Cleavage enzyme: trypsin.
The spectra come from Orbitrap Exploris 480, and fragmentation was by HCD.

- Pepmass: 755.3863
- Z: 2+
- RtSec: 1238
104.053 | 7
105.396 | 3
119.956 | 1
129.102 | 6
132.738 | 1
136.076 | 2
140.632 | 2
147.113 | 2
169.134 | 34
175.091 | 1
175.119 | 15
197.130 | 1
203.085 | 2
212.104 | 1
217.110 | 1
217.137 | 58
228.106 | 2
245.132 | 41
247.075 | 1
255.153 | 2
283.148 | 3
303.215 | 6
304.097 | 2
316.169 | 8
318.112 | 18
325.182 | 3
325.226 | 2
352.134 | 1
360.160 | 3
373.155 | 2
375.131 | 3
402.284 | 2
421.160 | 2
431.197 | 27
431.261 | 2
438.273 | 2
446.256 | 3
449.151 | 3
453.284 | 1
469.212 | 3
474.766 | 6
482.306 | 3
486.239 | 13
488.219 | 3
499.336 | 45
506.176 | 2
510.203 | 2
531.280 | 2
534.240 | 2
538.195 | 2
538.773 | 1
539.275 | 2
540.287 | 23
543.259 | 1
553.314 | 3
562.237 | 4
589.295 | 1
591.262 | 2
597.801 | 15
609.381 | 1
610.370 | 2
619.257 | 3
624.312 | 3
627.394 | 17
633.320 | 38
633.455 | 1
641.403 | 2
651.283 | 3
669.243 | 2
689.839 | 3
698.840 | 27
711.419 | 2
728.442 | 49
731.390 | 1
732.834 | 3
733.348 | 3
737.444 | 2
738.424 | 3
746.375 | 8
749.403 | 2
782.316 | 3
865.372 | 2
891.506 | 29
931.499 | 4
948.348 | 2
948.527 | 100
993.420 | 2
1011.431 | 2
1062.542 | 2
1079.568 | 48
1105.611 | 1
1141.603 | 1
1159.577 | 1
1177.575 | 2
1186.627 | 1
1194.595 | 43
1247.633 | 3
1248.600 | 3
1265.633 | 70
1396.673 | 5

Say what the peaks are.
104.053 [Imm-M], 136.076 [Imm-Y], 169.134 [int. PV-CO], 175.091 [int. MA-CO], 175.119 [y(1)], 197.130 [int. PV], 203.085 [int. MA], 217.137 [a(2)], 245.132 [b(2)], 247.075 [int. DM], 303.215 [y(2)], 304.097 [int. DMG], 316.169 [b(3)], 318.112 [int. MAD], 325.226 [int. PVK], 352.134 [int. MGY], 375.131 [int. ADMG], 402.284 [y(3)], 431.197 [b(4)], 446.256 [y(7)++], 449.151 [int. MADM], 453.284 [int. QPVK], 474.766 [y(8)++], 482.306 [y(4)-NH3], 499.336 [y(4)], 531.280 [y(9)-H2O++], 534.240 [a(5)], 540.287 [y(9)++], 562.237 [b(5)], 591.262 [a(6)], 597.801 [y(10)++], 610.370 [y(5)-NH3], 619.257 [b(6)], 624.312 [y(11)-H2O++], 627.394 [y(5)], 633.320 [y(11)++], 689.839 [y(12)-H2O++], 698.840 [y(12)++], 711.419 [y(6)-NH3], 728.442 [y(6)], 746.375 [parent-H2O++], 782.316 [b(7)], 891.506 [y(7)], 931.499 [y(8)-NH3], 948.527 [y(8)], 993.420 [b(9)-H2O], 1011.431 [b(9)], 1062.542 [y(9)-NH3], 1079.568 [y(9)], 1177.575 [y(10)-NH3], 1194.595 [y(10)], 1248.600 [y(11)-NH3], 1265.633 [y(11)], 1396.673 [y(12)]

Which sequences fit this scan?
LMADMGYTQPVKR - 99%

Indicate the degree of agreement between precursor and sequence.
With a calculated m/z of 755.3813, the error comes to +6.7 ppm.

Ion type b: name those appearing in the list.
b2, b3, b4, b5, b6, b7 and b9.

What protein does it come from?
3-hydroxyacyl-CoA dehydrogenase NAD-binding protein (Celly_2545, F0RIL8, Cellulophaga lytica), residues 698 to 710.